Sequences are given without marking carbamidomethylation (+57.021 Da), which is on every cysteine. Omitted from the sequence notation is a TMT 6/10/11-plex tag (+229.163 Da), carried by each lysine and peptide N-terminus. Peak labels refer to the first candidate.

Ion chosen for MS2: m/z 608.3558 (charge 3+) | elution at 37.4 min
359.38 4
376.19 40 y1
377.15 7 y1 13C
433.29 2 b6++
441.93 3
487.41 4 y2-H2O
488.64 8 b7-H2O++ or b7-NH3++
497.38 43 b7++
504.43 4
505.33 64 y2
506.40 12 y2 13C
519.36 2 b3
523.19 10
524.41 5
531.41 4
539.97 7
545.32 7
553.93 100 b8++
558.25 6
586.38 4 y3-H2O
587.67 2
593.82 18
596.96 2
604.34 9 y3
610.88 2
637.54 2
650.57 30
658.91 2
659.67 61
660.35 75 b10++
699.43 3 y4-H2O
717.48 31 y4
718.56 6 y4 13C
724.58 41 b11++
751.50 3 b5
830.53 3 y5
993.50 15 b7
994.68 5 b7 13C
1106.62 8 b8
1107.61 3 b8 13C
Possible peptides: {"AFAMTNQILVEK": "confident, 99%"}
Mods: only the fixed ones; Molecular formula: C77[13C]8H141N17[15N]2O22S; Error: +1.5 ppm; Backbone bonds with an ion: 8 of 11; From protein: Carbamoyl-phosphate synthase [ammonia], mitochondrial (CPS1, P31327); Position in protein: 613-624; Protein's organism: Homo sapiens; Neutral mass: 1822.046 Da

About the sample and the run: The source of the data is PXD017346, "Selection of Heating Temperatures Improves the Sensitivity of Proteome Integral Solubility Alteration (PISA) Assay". The sample originates from Homo sapiens. Conditions of this sample: material: cell line lysate. Cleavage enzyme: trypsin. Which instrument and fragmentation? Orbitrap Fusion and CID. Fragment tolerance: 0.5 m/z.